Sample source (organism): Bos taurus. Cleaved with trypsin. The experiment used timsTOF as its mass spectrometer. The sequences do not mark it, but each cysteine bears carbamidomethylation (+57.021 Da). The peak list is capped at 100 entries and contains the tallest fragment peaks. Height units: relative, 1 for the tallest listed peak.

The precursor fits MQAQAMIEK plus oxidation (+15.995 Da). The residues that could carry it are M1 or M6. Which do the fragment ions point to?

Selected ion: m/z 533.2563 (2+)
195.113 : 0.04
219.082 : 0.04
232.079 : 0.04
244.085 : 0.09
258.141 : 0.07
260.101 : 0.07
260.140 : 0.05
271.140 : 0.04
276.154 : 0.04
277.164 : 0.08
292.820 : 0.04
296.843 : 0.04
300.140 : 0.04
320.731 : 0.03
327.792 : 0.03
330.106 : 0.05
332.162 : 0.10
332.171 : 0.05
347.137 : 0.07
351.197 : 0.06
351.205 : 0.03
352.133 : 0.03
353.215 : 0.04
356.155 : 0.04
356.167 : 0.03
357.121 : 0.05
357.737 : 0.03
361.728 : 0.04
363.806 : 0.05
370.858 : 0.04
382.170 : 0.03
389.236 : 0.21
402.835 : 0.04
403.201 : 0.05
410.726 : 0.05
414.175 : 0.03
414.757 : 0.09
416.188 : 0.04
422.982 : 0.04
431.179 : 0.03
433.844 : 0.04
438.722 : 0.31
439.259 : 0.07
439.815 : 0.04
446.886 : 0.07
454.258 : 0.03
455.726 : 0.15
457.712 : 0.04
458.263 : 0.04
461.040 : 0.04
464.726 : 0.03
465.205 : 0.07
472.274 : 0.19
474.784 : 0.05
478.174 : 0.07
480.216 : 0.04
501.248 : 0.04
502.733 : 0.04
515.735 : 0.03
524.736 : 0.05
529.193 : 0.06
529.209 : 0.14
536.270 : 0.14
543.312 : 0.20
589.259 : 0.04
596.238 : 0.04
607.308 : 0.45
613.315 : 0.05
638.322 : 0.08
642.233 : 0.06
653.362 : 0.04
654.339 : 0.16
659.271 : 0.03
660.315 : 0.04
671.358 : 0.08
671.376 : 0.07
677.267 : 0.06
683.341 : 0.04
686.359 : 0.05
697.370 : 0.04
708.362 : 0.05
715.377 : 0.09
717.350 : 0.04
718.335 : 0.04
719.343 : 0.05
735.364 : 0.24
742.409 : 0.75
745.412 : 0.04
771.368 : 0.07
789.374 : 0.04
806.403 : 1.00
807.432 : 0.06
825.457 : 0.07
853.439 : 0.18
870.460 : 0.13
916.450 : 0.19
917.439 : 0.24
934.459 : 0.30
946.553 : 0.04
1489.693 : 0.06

MQAQAM[+15.9949]IEK, modified at M6. Placement on M6 fits y5 at 607.308, y7 at 806.403 and y8 at 934.459; placement on M1 does not.

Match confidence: 99%
Labelled peaks: y2 = 276.154; y3 = 389.236; y4 = 536.270; y5 = 607.308; y6 = 735.364; y7 = 806.403; y8 = 934.459; b6 = 677.267; y2-H2O = 258.141; y4-CH4SO = 472.274; y5-CH4SO = 543.312; y6-H2O = 717.350; y6-NH3 = 718.335; y7-CH4SO = 742.409; y7-NH3 = 789.374; y8-CH4SO = 870.460; y8-H2O = 916.450; y8-NH3 = 917.439; precursor-NH3^2 = 524.736; int(AQA) = 271.140; int(AM[+15.9949]I) = 332.162; int(QAM[+15.9949]) = 347.137